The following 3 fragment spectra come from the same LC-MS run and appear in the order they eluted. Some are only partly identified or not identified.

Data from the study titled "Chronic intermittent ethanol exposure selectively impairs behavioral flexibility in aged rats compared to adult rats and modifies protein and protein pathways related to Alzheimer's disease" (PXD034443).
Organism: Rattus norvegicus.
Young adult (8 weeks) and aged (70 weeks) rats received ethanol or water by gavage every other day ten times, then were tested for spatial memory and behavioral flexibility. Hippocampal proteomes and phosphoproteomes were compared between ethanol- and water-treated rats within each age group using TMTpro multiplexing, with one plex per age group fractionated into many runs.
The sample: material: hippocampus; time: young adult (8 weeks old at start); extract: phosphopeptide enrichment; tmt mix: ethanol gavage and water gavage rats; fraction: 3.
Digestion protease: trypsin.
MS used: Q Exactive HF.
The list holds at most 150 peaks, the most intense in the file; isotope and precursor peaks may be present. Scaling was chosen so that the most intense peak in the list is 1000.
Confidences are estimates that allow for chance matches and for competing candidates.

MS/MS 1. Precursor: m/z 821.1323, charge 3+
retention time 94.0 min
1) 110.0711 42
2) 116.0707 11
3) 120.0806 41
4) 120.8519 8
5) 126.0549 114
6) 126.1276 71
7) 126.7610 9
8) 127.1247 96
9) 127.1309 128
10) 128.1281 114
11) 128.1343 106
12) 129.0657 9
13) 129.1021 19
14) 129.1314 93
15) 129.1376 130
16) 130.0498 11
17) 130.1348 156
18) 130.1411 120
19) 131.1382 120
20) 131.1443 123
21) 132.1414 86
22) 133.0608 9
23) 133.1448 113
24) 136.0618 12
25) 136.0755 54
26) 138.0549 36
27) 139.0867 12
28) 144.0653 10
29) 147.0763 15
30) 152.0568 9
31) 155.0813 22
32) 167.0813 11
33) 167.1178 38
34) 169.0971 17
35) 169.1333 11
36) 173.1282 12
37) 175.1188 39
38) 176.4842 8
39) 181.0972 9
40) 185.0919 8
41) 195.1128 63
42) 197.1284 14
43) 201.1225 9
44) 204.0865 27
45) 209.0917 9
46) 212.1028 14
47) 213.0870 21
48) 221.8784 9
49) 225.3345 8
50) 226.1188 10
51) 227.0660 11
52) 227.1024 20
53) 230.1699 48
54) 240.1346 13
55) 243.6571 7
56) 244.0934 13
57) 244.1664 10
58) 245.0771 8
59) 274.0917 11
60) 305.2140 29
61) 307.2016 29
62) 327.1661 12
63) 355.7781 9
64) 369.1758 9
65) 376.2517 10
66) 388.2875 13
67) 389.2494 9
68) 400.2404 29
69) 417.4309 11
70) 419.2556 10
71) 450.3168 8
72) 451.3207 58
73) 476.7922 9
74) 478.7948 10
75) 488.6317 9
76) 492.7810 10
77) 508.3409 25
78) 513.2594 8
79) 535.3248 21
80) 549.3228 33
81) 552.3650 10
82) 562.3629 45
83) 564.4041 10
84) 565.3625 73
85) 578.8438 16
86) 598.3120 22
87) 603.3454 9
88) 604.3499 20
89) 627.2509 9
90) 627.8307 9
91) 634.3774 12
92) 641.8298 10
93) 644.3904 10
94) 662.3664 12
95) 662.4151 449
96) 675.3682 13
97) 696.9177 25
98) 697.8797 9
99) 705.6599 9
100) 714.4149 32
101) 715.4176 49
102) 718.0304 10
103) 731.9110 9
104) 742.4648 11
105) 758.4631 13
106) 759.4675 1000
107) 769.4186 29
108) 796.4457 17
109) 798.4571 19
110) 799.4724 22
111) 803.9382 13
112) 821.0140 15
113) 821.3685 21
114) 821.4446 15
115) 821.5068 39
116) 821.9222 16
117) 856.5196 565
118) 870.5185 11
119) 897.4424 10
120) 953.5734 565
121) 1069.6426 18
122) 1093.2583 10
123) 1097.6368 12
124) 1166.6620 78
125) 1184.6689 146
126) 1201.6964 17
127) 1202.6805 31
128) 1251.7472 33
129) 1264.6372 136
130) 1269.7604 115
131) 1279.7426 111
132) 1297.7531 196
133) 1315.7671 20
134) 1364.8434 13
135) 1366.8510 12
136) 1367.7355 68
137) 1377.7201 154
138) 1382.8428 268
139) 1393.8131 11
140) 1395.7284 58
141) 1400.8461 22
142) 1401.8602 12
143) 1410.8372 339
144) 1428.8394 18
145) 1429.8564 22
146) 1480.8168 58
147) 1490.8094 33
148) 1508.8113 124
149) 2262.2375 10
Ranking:
1) [TMTpro]-TRPAS[Phospho]AGGLSLLPPPPGGK[TMTpro] - 99%
Modified residues: a TMTpro tag on the N-terminus, phosphorylation on S5 and a TMTpro tag on K19
Molecular formula: C95[13C]14H184N25[15N]4O32P
Precursor error: -0.0 ppm
Peak annotations: {"759.4675": "y(5)", "856.5196": "y(6)", "953.5734": "y(7)", "662.4151": "y(4)", "1410.8372": "b(12)-H3PO4", "1297.7531": "b(11)-H3PO4", "130.1348": "tag reporter", "1377.7201": "b(11)-H2O", "1184.6689": "b(10)-H3PO4", "1264.6372": "b(10)-H2O", "129.1376": "tag reporter", "127.1309": "tag reporter", "1508.8113": "b(12)", "131.1443": "tag reporter", "130.1411": "tag reporter", "131.1382": "tag reporter", "128.1281": "tag reporter", "133.1448": "tag reporter", "128.1343": "tag reporter", "127.1247": "tag reporter", "129.1314": "tag reporter", "132.1414": "tag reporter", "565.3625": "y(3)", "126.1276": "tag reporter", "1367.7355": "a(11)", "195.1128": "internal PP", "1395.7284": "b(11)", "451.3207": "y(1)", "1480.8168": "a(12)", "562.3629": "b(2)", "167.1178": "internal PP-CO", "1490.8094": "b(12)-H2O", "549.3228": "b(9)-H3PO4++", "305.2140": "tag ion", "400.2404": "b(5)-H3PO4++", "508.3409": "y(2)", "598.3120": "b(9)++", "799.4724": "b(5)-H3PO4", "155.0813": "internal PG", "169.0971": "internal PA", "212.1028": "internal PGG", "1097.6368": "b(9)-H3PO4", "173.1282": "internal LS-CO", "870.5185": "b(6)-H3PO4", "492.7810": "b(8)-H3PO4++", "641.8298": "b(10)++", "897.4424": "b(5)", "129.0657": "internal AG", "201.1225": "internal LS", "513.2594": "b(7)++"}

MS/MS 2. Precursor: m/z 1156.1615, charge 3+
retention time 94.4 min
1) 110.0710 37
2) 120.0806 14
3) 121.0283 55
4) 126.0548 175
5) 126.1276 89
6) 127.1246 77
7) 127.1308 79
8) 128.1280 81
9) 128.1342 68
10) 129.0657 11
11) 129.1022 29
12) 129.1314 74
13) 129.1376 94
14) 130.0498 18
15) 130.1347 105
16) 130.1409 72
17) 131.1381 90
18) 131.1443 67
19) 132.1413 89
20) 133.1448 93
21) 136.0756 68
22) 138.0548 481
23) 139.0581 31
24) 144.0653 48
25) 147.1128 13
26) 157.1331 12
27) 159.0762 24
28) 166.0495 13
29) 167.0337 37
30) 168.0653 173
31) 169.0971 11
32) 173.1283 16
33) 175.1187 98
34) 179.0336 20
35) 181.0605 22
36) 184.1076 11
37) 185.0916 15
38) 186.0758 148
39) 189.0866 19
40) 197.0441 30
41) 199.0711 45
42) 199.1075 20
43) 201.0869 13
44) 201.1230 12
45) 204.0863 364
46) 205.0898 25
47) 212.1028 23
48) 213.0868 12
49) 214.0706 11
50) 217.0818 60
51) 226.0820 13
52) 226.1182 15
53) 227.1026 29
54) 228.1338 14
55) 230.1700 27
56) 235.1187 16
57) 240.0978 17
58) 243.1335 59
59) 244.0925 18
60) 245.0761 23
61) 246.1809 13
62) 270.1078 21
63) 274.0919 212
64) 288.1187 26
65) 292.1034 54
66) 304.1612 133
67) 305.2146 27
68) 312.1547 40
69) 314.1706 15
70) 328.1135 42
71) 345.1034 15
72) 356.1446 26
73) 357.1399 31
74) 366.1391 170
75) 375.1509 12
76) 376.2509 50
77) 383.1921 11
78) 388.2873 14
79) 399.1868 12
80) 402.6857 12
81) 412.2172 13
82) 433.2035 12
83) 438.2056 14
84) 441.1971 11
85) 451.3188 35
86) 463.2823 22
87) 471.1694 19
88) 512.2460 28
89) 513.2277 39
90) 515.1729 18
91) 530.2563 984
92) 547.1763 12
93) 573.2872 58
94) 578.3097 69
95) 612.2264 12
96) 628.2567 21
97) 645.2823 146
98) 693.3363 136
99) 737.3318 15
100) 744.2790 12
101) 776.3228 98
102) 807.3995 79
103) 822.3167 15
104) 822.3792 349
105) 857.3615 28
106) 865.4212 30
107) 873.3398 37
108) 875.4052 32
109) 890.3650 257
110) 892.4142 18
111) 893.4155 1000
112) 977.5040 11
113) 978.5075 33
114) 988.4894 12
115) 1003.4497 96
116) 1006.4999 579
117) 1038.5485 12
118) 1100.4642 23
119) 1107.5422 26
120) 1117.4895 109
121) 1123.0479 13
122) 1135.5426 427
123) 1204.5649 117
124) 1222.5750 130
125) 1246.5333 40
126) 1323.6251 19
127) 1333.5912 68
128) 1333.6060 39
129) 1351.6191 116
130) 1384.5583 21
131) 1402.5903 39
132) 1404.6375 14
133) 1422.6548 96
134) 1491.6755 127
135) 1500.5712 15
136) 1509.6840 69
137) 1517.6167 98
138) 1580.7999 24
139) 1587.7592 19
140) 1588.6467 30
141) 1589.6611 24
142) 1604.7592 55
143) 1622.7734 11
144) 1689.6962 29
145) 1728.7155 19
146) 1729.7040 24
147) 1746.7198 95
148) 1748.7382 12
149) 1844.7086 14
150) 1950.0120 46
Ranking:
1) [TMTpro]-ASDDEALESEASIGTADS[Phospho]SENLNMDPEER - 55%
2) [TMTpro]-ASDDEALESEASIGTADSS[Phospho]ENLNMDPEER - 40%
The fragments leave the site open.
Peak annotations for the first candidate: {"893.4155": "b(6)", "530.2563": "y(4)", "1006.4999": "b(7)", "1135.5426": "b(8)", "822.3792": "b(5)", "890.3650": "y(7)", "645.2823": "y(5)", "693.3363": "b(4)", "304.1612": "y(2)", "1222.5750": "b(9)", "1491.6755": "b(12)-H2O", "1204.5649": "b(9)-H2O", "1351.6191": "b(10)", "1117.4895": "y(9)", "130.1347": "tag reporter", "175.1187": "y(1)", "1517.6167": "y(13)-H3PO4", "776.3228": "y(6)", "1003.4497": "y(8)", "1422.6548": "b(11)", "1746.7198": "y(16)-H3PO4", "129.1376": "tag reporter", "133.1448": "tag reporter", "131.1381": "tag reporter", "126.1276": "tag reporter", "132.1413": "tag reporter", "128.1280": "tag reporter", "127.1308": "tag reporter", "127.1246": "tag reporter", "129.1314": "tag reporter", "130.1409": "tag reporter", "578.3097": "b(3)", "1509.6840": "b(12)", "128.1342": "tag reporter", "131.1443": "tag reporter", "217.0818": "internal ES", "243.1335": "internal LE", "1604.7592": "b(13)-H2O", "376.2509": "b(1)", "199.0711": "internal ES-H2O", "1246.5333": "y(10)", "1333.6060": "b(10)-H2O", "1402.5903": "y(12)-H3PO4", "513.2277": "y(4)-NH3", "873.3398": "y(7)-NH3", "978.5075": "a(7)", "875.4052": "b(6)-H2O", "1588.6467": "y(14)-H3PO4", "865.4212": "a(6)", "227.1026": "internal PE", "1689.6962": "y(15)-H3PO4", "512.2460": "y(4)-H2O", "305.2146": "tag ion", "288.1187": "internal SEA", "1107.5422": "a(8)", "356.1446": "internal PEE", "159.0762": "internal AS", "1589.6611": "y(14)-H3PO4 isotope", "245.0761": "internal DE", "1100.4642": "y(9)-NH3", "463.2823": "b(2)", "270.1078": "internal SEA-H2O", "628.2567": "y(5)-NH3", "199.1075": "internal PE-CO", "189.0866": "internal ES-CO", "1323.6251": "a(10)", "471.1694": "internal DPEE", "244.0925": "internal EN", "173.1283": "internal SI-CO", "314.1706": "internal EAL", "1500.5712": "y(12)", "185.0916": "internal DP-CO", "228.1338": "internal NL", "1844.7086": "y(16)", "1404.6375": "b(11)-H2O", "226.0820": "internal EN-H2O", "201.0869": "internal EA", "988.4894": "b(7)-H2O", "433.2035": "y(3)", "375.1509": "internal SEAS", "201.1230": "internal SI", "213.0868": "internal DP", "1622.7734": "b(13)"}

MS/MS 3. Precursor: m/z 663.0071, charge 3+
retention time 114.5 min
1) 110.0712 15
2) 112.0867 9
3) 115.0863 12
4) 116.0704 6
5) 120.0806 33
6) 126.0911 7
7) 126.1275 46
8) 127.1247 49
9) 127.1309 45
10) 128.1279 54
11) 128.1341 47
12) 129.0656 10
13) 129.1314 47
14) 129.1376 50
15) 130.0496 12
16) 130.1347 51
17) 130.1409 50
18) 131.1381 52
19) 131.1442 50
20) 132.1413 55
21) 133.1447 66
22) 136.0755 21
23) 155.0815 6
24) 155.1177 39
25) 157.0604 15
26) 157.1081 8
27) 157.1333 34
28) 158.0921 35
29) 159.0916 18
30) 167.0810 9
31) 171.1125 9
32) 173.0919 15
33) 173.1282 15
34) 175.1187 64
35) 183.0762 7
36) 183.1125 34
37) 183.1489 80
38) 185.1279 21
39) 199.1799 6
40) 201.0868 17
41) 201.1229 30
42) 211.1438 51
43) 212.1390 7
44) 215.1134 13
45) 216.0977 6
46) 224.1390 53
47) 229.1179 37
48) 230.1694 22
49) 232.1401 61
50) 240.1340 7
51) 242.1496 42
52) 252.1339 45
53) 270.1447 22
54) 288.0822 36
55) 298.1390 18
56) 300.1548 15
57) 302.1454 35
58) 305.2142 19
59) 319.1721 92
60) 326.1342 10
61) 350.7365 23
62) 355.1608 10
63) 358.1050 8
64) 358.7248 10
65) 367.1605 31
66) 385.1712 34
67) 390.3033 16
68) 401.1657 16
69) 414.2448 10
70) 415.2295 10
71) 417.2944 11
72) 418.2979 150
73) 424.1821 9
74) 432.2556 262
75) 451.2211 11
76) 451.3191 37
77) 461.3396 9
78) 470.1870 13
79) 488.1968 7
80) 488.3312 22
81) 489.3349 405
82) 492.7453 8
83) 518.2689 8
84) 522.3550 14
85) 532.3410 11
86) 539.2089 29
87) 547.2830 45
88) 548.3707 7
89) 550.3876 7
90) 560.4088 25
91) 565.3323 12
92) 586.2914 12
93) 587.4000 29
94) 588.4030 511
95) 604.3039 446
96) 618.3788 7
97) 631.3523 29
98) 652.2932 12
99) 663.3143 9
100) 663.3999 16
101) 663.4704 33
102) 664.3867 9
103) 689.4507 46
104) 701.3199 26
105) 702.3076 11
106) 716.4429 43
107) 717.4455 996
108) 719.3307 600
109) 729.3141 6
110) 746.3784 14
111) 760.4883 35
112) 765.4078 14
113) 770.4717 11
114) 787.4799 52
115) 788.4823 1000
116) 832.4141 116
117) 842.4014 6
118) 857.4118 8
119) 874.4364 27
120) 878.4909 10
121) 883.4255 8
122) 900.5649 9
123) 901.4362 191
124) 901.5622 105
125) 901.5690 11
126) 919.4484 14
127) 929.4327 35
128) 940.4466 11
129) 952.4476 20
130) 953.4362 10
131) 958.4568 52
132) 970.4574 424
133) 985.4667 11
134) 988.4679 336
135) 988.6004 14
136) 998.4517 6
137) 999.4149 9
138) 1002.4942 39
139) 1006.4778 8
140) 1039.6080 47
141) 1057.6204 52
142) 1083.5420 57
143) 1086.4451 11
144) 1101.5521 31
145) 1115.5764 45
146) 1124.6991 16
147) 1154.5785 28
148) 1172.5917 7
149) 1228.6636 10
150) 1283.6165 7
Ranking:
1) [TMTpro]-LAVEALSS[Phospho]LDGDLSGR - 90%
2) [TMTpro]-LAVEALS[Phospho]SLDGDLSGR - 5%
The fragments leave the site open.
Modified residues: a TMTpro tag on the N-terminus and phosphorylation on S8
Molecular formula: C75[13C]7H141N20[15N]2O32P
Precursor error: -0.0 ppm
Peak annotations for the first candidate: {"788.4823": "b(5)", "717.4455": "b(4)", "719.3307": "y(7)", "588.4030": "b(3)", "604.3039": "y(6)", "489.3349": "b(2)", "988.4679": "y(10)-H3PO4", "432.2556": "y(4)", "901.4362": "y(9)-H3PO4", "418.2979": "b(1)", "832.4141": "y(8)", "319.1721": "y(3)", "133.1447": "tag reporter", "175.1187": "y(1)", "232.1401": "y(2)", "132.1413": "tag reporter", "128.1279": "tag reporter", "1057.6204": "b(8)-H3PO4", "131.1381": "tag reporter", "130.1347": "tag reporter", "131.1442": "tag reporter", "129.1376": "tag reporter", "130.1409": "tag reporter", "127.1247": "tag reporter", "129.1314": "tag reporter", "128.1341": "tag reporter", "126.1275": "tag reporter", "689.4507": "a(4)", "547.2830": "y(5)", "127.1309": "tag reporter", "229.1179": "internal VE", "288.0822": "internal DGD", "302.1454": "y(3)-NH3", "158.0921": "y(1)-NH3", "760.4883": "a(5)", "183.1125": "internal LS-H2O", "157.1333": "internal AL-CO", "1101.5521": "y(11)-H3PO4", "201.1229": "internal LS", "701.3199": "y(7)-H2O", "560.4088": "a(3)", "185.1279": "internal AL", "305.2142": "tag ion", "201.0868": "internal EA", "390.3033": "a(1)", "401.1657": "internal LDGD", "173.0919": "internal EA-CO", "173.1282": "internal LS-CO", "300.1548": "internal AVE", "988.6004": "b(7)", "215.1134": "y(2)-NH3", "586.2914": "y(6)-H2O", "1086.4451": "y(10)", "702.3076": "y(7)-NH3", "770.4717": "b(5)-H2O", "451.2211": "y(9)-H3PO4++", "901.5690": "b(6)", "415.2295": "y(4)-NH3", "414.2448": "y(4)-H2O", "461.3396": "a(2)", "171.1125": "internal AV", "999.4149": "y(9)", "112.0867": "R-NH3 immonium", "157.1081": "y(1)-H2O", "1172.5917": "y(12)-H3PO4", "183.0762": "internal EA-H2O"}